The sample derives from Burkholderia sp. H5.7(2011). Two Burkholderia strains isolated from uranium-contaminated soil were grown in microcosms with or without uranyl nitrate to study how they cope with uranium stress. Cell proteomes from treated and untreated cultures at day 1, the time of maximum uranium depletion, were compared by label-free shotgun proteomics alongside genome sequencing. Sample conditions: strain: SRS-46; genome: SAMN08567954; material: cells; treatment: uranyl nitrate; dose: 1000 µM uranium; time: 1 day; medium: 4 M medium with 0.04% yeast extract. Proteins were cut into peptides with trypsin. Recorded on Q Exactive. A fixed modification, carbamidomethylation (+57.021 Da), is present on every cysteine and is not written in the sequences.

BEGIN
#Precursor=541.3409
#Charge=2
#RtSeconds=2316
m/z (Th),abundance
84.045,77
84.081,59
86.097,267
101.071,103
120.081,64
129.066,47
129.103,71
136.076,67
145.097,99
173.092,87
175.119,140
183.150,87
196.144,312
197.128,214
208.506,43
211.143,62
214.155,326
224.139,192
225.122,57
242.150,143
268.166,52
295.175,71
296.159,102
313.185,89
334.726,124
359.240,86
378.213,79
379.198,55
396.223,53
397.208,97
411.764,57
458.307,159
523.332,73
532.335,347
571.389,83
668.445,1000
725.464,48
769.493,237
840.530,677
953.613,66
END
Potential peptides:
#1 QLATPIVALR, almost certain
Modified residues: none
Elemental formula: C49H88N14O13
Mass error: +1.6 ppm
Share of listed intensity explained: 81%
Backbone bonds with an ion: 8 of 9
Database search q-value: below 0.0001
Measured neutral mass: 1080.667 Da
Residues the ladder does not order: A8-L9
Labelled peaks: 175.12 y1; 359.24 y3; 458.31 y4; 571.39 y5; 668.45 y6; 334.73 y6++; 769.49 y7; 840.53 y8; 953.61 y9; 242.15 b2; 313.19 b3; 411.76 y8-H2O++; 224.14 b2-H2O; 225.12 b2-NH3; 295.18 b3-H2O; 296.16 b3-NH3; 396.22 b4-H2O; 397.21 b4-NH3; 101.07 a1; 214.16 a2; 532.34 precursor-H2O++; 145.10 internal AT-CO; 173.09 internal AT; 183.15 internal PI-CO; 211.14 internal PI; 84.05 imm. Q-NH3; 86.10 imm. L/I